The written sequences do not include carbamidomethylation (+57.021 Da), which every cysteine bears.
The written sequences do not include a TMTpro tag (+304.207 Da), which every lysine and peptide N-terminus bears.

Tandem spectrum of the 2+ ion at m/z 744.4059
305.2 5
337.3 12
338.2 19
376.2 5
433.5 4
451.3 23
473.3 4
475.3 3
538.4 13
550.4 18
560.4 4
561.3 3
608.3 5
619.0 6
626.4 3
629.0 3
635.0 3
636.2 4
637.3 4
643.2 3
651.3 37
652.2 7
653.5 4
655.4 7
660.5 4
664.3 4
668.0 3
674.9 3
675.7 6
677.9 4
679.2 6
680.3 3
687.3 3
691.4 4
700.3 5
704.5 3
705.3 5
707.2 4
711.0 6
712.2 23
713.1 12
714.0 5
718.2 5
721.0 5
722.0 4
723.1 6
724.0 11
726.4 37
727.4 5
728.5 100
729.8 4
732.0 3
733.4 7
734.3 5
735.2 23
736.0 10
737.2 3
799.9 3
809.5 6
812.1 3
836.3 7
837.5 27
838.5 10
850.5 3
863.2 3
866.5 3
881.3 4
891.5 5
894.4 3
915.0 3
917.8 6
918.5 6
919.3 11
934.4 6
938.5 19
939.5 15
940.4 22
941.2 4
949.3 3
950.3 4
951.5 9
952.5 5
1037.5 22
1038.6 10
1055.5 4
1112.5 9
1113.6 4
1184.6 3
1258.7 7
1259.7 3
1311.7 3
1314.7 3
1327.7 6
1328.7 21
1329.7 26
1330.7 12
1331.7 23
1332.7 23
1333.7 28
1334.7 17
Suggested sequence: ACDSAEVK
Estimated confidence: 95%
Lower-ranked matches: none
Mods: only the fixed ones
Molecular formula: C50[13C]14H108N12[15N]4O21S
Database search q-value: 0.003
Organism: Homo sapiens
Matched peaks: {"b3": 651.3, "y5": 837.5, "y1": 451.3, "p-H2O^2": 735.2, "b7": 1037.5, "b6": 938.5, "y2": 550.4, "b6 iso1": 939.5, "b7 iso1": 1038.6, "y5 iso1": 838.5, "y7": 1112.5, "b3 iso1": 652.2, "y4-NH3": 733.4, "b5": 809.5, "y7 iso1": 1113.6}

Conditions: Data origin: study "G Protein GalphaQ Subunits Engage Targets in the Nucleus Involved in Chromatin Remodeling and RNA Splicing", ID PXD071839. The biological source of the sample is Homo sapiens. Sample conditions: strain: HEK293A; material: cells; extract: streptavidin pulldown of biotinylated proteins; multiplexed conditions: Galphaq(Q209L)-TurboID, Galphaq(wild type)-TurboID, TurboID-CaaX control. The peptides result from digestion with trypsin. Spectra from Orbitrap Fusion, fragmentation method CID. Fragment masses are of low resolution, good to about 0.5 m/z.